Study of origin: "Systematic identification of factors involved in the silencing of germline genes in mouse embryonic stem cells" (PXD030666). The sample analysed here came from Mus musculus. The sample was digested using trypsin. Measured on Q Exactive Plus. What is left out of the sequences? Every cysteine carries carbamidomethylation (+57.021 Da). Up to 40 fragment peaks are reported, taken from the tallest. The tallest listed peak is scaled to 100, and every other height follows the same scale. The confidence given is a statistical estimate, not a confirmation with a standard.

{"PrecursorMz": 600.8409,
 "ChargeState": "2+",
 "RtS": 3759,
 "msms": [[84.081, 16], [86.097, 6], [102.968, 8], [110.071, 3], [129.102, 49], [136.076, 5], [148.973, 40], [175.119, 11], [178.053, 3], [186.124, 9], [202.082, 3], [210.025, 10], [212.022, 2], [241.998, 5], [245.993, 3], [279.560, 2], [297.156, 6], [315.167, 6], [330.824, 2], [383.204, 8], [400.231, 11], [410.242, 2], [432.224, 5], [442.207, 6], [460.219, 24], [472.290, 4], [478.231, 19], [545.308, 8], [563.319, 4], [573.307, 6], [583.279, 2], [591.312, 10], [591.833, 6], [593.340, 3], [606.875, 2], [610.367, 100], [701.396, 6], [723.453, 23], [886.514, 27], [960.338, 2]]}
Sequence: EGKYIPLPQR
Conf.: very strong, 99%
Modified residues: none
Molecular formula: C55H89N15O15
Monoisotopic mass: 1199.6663 Da
Mass error: +0.8 ppm
Share of listed intensity explained: 64%
Backbone bonds with an ion: 5 of 9
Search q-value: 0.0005
Neutral mass: 1199.667 Da
Residues the ladder does not order: E1-K3, P6-L7, P8-Q9
Fragment matches: 175.119 y1; 400.231 y3; 610.367 y5; 723.453 y6; 886.514 y7; 315.167 b3; 478.231 b4; 591.312 b5; 383.204 y3-NH3; 593.340 y5-NH3; 297.156 b3-H2O; 460.219 b4-H2O; 573.307 b5-H2O; 563.319 a5; 591.833 precursor-H2O++; 186.124 int. GK; 84.081 immonium K-NH3; 86.097 immonium L/I; 136.076 immonium Y